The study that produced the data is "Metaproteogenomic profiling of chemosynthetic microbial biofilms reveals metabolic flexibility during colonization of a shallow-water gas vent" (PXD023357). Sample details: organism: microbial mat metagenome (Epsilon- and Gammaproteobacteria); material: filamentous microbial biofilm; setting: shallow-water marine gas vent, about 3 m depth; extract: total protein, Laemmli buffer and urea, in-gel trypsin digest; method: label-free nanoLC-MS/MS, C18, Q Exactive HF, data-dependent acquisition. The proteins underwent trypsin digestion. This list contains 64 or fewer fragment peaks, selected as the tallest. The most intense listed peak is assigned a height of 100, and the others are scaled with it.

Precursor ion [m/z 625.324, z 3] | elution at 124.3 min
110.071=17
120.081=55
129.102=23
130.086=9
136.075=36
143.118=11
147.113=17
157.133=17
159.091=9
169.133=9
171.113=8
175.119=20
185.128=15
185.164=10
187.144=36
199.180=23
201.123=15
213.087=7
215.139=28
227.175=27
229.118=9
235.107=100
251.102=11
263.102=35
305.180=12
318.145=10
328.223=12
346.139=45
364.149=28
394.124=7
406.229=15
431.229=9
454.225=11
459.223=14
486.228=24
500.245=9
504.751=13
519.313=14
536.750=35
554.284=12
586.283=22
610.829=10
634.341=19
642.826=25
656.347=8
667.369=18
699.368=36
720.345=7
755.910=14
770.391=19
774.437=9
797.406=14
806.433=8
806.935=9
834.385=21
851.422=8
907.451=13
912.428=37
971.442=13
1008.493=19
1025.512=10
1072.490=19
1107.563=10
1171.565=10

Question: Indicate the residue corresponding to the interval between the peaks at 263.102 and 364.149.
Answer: Here the gap is 101.047, a match for threonine (T) with its residue mass of 101.048.

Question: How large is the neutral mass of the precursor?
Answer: Applying (m/z − 1.00728) × 3 yields 1872.950 Da.

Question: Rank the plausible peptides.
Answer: DFTILIVTHNM[Oxidation]QQAAR [very high, 99%]

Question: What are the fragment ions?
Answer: Imm-H = 110.07, Imm-F = 120.08, y1 = 175.12, int TI-CO = 187.14, int IL-CO = 199.18, int VT = 201.12, int TI = 215.14, int IL = 227.18, a2 = 235.11, b2 = 263.10, int TIL = 328.22, b3-H2O = 346.14, b3 = 364.15, y8-CH4SO 2+ = 454.23, b4-H2O = 459.22, y8 2+ = 486.23, y9-CH4SO 2+ = 504.75, y9 2+ = 536.75, y10-CH4SO 2+ = 554.28, y10 2+ = 586.28, y11-CH4SO 2+ = 610.83, y11 2+ = 642.83, y6-CH4SO = 656.35, y12-CH4SO 2+ = 667.37, y12 2+ = 699.37, y6 = 720.35, y13 2+ = 755.91, y7-CH4SO = 770.39, y14-CH4SO 2+ = 774.44, y14 2+ = 806.43, y14 2+ 13C = 806.94, y7 = 834.39, y8-CH4SO = 907.45, y8 = 971.44, y9-CH4SO = 1008.49, y9 = 1072.49, y10-CH4SO = 1107.56, y10 = 1171.57

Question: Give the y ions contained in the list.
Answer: y1, y6, y7, y8, y9, y10, y11, y12, y13 and y14.